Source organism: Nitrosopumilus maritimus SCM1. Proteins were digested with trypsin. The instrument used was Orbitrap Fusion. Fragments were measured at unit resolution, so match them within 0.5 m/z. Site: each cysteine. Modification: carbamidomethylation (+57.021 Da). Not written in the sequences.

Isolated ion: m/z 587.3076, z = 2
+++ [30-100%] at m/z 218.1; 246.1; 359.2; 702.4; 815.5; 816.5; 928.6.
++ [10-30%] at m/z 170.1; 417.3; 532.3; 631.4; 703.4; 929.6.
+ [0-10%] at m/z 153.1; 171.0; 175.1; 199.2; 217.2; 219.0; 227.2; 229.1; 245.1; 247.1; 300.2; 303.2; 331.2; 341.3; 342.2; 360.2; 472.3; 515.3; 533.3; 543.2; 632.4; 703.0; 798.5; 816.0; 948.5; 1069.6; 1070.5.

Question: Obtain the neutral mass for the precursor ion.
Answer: Evaluating 2 × (m/z − 1.00728) gives 1172.601 Da.

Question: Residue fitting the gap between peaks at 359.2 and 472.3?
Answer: gap=113.1; residue=leucine or isoleucine (L/I); residue mass=113.1

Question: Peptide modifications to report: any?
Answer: No, none.

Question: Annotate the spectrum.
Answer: 175.1 (y1 +R), 303.2 (y2 +Q), 417.3 (y3 +N), 532.3 (y4 +D), 631.4 (y5 +V), 702.4 (y6 +A), 815.5 (y7 +L), 928.6 (y8 +I), 246.1 (b2 +NM), 359.2 (b3 +I), 472.3 (b4 +L), 543.2 (b5 +A), 798.5 (y7-NH3), 229.1 (b2-NH3), 341.3 (b3-H2O), 342.2 (b3-NH3), 218.1 (a2), 331.2 (a3), 360.2 (b3 iso1), 533.3 (y4 iso1), 632.4 (y5 iso1), 929.6 (y8 iso1)

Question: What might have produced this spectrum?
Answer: {"NMILAVDNQR": "near certain"}

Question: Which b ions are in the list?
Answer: b2, b3, b4 and b5.

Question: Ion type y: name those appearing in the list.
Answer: y1, y2, y3, y4, y5, y6, y7 and y8.